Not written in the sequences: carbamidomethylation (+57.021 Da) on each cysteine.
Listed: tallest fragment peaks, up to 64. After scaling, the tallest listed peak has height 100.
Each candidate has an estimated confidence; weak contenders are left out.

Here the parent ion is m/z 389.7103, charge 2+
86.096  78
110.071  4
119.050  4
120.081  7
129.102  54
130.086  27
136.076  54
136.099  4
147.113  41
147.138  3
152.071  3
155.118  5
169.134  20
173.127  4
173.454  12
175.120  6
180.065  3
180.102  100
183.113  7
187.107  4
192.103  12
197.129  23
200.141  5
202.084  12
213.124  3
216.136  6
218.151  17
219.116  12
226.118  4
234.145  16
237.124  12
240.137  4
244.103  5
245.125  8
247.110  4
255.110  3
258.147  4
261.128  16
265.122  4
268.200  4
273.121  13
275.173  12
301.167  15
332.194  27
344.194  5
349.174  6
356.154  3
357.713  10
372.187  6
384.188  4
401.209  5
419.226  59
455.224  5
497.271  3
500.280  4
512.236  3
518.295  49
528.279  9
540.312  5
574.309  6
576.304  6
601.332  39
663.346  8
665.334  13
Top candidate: LM[+15.9949]VSGGAK - secure
PTMs: oxidation on M2 | Molecular formula: C32H59N9O11S | Precursor error: +0.7 ppm | Explained intensity: 54% | Backbone bonds with an ion: 7 of 7 | Organism: Fusobacterium nucleatum | Order taken from the database: none
Explained peaks:
147.113	y1
218.151	y2
275.173	y3
332.194	y4
419.226	y5
518.295	y6
665.334	y7
261.128	b2
129.102	y1-H2O
130.086	y1-NH3
200.141	y2-H2O
258.147	y3-NH3
500.280	y6-H2O
601.332	y7-CH4SO
197.129	b2-CH4SO
497.271	b6-CH4SO
357.713	prec-CH4SO(2+)
202.084	internal SGG
273.121	internal SGGA
86.096	imm L/I

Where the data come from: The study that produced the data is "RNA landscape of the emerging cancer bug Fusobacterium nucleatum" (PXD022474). Sample source (organism): Fusobacterium nucleatum subsp. nucleatum ATCC 23726. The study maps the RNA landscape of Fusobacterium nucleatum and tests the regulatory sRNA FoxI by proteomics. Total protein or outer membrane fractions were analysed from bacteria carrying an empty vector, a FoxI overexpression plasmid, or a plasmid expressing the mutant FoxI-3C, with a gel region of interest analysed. Sample details: strain: ATCC 23726. Digestion was done with trypsin. MS instrument: Orbitrap Fusion | fragmentation: HCD.